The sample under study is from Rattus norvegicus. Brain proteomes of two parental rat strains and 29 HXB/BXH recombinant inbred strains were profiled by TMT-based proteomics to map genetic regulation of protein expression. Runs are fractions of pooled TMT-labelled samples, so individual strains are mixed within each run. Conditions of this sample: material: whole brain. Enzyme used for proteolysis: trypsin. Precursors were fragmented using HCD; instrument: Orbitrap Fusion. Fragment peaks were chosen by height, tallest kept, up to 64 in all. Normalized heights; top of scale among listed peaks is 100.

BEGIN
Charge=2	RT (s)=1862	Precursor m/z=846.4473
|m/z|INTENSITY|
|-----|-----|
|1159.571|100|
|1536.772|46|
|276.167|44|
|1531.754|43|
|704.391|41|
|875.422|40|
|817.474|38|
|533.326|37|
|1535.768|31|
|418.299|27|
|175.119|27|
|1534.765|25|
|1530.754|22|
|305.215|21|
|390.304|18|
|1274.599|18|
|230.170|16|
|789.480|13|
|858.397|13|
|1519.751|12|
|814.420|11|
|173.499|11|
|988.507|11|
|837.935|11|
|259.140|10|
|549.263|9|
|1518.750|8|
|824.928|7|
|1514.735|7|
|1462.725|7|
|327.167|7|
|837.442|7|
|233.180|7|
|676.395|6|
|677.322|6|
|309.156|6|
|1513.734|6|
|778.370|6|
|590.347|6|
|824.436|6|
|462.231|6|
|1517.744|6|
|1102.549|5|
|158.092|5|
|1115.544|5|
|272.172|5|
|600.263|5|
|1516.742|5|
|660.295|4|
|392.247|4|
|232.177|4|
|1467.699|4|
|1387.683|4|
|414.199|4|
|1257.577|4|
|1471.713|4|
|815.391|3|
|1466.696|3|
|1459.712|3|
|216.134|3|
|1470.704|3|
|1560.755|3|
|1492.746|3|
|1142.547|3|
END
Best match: (tmtpro)-LDGNLPTQSGETR - 0.99
Mods: a TMTpro tag on the N-terminus | Monoisotopic mass: 1690.8811 Da | Precursor error: -0.6 ppm | Cleavages seen: 11 of 12 | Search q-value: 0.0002 | Observed mass: 1690.880 Da
Peak labels: {"158.092": "y1-NH3", "175.119": "y1", "259.140": "y2-NH3", "276.167": "y2", "305.215": "cleaved tag", "309.156": "int. PTQ-H2O", "327.167": "int. PTQ", "390.304": "a1", "414.199": "int. PTQS", "418.299": "b1", "462.231": "y4", "533.326": "b2", "549.263": "y5", "590.347": "b3", "600.263": "int. PTQSGE", "660.295": "y6-NH3", "676.395": "a4", "677.322": "y6", "704.391": "b4", "778.370": "y7", "789.480": "a5", "817.474": "b5", "837.442": "prec-H2O(2+)", "837.935": "prec-NH3(2+)", "858.397": "y8-NH3", "875.422": "y8", "988.507": "y9", "1102.549": "y10", "1142.547": "y11-NH3", "1159.571": "y11", "1257.577": "y12-NH3", "1274.599": "y12"}